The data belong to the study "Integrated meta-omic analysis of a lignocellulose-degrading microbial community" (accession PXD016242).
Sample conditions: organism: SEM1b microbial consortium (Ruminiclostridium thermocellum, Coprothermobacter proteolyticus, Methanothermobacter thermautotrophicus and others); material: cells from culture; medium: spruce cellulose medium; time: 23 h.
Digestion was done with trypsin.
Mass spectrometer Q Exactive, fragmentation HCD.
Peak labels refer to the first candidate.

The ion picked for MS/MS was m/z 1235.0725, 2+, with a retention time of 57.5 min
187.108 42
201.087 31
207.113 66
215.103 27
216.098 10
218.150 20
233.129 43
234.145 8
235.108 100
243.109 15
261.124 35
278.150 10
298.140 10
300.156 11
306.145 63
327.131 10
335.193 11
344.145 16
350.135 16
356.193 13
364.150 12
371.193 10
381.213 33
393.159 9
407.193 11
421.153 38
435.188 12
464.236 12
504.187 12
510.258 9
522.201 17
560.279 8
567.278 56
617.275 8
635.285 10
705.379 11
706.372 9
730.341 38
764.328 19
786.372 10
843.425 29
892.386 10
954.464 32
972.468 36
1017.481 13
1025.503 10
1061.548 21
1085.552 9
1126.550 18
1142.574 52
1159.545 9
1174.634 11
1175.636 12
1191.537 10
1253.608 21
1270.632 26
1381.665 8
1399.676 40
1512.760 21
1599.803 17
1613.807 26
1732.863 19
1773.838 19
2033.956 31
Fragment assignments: 201.087: internal-AE | 207.113: a2 | 218.150: y2 | 233.129: internal-PY-CO | 235.108: b2 | 261.124: internal-PY | 278.150: a3 | 298.140: internal-AEP | 300.156: internal-EGI | 306.145: b3 | 350.135: internal-YGE | 364.150: internal-YAE | 381.213: y3 | 407.193: a4 | 421.153: internal-PYC[+57.0215] | 435.188: b4 | 510.258: y4 | 522.201: internal-PYC[+57.0215]T | 567.278: y5 | 635.285: internal-PYC[+57.0215]TL | 730.341: y6 | 764.328: internal-PYC[+57.0215]TLE | 843.425: y7 | 954.464: y8-H2O | 972.468: y8 | 1085.552: y9 | 1142.574: y10 | 1253.608: y11-H2O
Peptide: AYAEPYC[+57.0215]TLEEGIELYGEYAK
Confidence in the match: 99%
Precursor error: +8.5 ppm
Share of listed intensity explained: 60%
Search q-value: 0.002
Source protein: Extracellular solute-binding protein family 1 (Cst_c04690, L7VLV4)
Position in protein: 138-158
Taxon: Thermoclostridium stercorarium
Measured neutral mass: 2468.130 Da
Order taken from the database: A1-Y2, P5-E11, A20-K21